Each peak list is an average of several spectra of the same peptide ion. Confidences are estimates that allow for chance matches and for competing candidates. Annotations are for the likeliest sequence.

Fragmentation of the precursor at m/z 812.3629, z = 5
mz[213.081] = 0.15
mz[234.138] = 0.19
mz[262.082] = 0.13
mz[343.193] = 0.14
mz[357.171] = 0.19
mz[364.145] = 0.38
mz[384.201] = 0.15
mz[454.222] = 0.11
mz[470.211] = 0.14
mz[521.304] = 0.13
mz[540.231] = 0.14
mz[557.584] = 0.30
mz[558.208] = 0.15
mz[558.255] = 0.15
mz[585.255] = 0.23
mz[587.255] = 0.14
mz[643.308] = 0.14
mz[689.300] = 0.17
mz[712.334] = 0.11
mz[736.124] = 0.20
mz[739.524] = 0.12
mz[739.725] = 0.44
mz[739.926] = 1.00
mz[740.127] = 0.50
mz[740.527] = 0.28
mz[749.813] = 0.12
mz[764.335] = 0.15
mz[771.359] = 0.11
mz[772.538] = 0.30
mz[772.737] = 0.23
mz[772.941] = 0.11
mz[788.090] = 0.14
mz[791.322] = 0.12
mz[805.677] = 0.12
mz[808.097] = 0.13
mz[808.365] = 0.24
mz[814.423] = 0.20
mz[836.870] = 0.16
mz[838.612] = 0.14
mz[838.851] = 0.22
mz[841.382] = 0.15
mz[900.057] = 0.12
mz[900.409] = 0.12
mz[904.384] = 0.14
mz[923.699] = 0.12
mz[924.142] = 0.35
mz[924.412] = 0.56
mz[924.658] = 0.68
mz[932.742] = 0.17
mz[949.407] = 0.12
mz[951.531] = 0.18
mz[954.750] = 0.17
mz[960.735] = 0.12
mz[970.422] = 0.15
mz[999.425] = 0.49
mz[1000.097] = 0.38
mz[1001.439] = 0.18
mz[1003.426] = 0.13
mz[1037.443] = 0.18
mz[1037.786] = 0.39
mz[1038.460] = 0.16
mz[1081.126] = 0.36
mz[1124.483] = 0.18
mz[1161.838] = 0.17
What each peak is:
  234.138 y2+
  364.145 b3+
  557.584 y14+++
  558.208 b5-H2O+
  689.300 b6+
  712.334 y6+
  739.725 y32^5
  739.926 y32^5 M+1
  740.127 y32^5 M+2
  904.384 y15++
  1037.443 y27+++
  1037.786 y27+++ M+1
  1081.126 y28+++
Match: EAYPDIQMISN[Deamidated]C[Carbamidomethyl]DGSSRPLDHPADLYDFHVYTDSK (35%) / EAYPDIQ[Deamidated]MISNC[Carbamidomethyl]DGSSRPLDHPADLYDFHVYTDSK (25%)
The fragments leave the site open.

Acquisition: The origin of the sample is Zea mays. Fragmentation | CID.